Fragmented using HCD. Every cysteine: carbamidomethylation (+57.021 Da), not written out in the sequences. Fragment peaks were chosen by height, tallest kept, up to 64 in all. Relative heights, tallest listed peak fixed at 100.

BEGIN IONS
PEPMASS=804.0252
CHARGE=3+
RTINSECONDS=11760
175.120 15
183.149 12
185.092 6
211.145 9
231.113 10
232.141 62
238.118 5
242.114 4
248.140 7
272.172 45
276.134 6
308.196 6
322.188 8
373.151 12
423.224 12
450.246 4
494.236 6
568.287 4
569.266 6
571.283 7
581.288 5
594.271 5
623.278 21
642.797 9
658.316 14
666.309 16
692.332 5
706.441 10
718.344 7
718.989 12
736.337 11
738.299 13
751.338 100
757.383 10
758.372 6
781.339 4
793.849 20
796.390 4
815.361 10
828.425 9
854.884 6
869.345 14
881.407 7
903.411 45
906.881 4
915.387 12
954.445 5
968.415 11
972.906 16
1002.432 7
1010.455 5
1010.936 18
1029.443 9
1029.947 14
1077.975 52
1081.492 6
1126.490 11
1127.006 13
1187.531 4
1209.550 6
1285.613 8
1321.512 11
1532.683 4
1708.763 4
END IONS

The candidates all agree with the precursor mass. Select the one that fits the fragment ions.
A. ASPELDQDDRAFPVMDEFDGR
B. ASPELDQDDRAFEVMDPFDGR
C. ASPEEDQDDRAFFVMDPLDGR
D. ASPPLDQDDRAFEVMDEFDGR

ASPPLDQDDRAFEVMDEFDGR, labeled D.

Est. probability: 99%
Assigned peaks:
175.120  y1
232.141  y2
238.118  b3-H2O
308.196  PPL internal
423.224  PPLD internal
494.236  y4
581.288  b6
623.278  y5
666.309  PPLDQD internal
692.332  b7-NH3
718.989  y18^3
736.337  y12^2
738.299  y6
751.338  y19^3
793.849  y13^2
869.345  y7
906.881  y15-NH3^2
915.387  y15^2
968.415  y8
972.906  y16^2
1029.443  y17^2
1029.947  y17^2 13C
1077.975  y18^2
1126.490  y19^2